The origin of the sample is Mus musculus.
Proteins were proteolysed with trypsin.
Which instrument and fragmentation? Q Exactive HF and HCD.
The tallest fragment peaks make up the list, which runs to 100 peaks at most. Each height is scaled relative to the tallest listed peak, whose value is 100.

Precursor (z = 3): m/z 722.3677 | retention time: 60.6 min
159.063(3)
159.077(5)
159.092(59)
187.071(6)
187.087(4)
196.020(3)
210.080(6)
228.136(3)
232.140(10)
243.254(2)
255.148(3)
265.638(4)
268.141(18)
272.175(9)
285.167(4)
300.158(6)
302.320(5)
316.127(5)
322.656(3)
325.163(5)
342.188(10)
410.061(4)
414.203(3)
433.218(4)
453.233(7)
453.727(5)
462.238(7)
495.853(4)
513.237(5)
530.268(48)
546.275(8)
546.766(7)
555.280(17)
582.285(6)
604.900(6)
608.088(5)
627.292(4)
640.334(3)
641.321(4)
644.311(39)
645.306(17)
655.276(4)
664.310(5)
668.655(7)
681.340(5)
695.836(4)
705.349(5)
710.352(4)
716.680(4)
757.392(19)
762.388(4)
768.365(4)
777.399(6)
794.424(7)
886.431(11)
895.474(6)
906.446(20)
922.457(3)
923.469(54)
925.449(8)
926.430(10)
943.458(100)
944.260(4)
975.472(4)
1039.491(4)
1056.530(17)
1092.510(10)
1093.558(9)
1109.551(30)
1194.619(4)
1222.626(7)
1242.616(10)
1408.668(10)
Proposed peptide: [+57.0215]-QRPGQGLEWIGEINPSNGR
Conf.: outside chance
Next best: nothing close
Precursor neutral mass: 2164.081 Da
Identified fragments:
- y2, 232.140
- y4, 433.218
- y5, 530.268
- y5 2+, 265.638
- y6, 644.311
- y6 2+, 322.656
- y7, 757.392
- y8, 886.431
- y9, 943.458
- y10, 1056.530
- y11, 1242.616
- b2, 342.188
- b6, 681.340
- b7, 794.424
- b8, 923.469
- b8 2+, 462.238
- b9, 1109.551
- b9 2+, 555.280
- b10, 1222.626
- b11 2+, 640.334
- y5-NH3, 513.237
- y6-NH3, 627.292
- y9-H2O, 925.449
- y9-NH3, 926.430
- y14-H2O 2+, 762.388
- b2-NH3, 325.163
- b6-NH3, 664.310
- b7-NH3, 777.399
- b8-NH3, 906.446
- b8-H2O 2+, 453.233
- b8-NH3 2+, 453.727
- b9-NH3, 1092.510
- b9-H2O 2+, 546.275
- b9-NH3 2+, 546.766
- b12-H2O 2+, 695.836
- a8, 895.474
- precursor-NH3 3+, 716.680
- int. GE-CO, 159.077
- int. GE, 187.071
- int. IN, 228.136
- int. EW, 316.127
- int. PGQGLE, 582.285
- imm(W), 159.092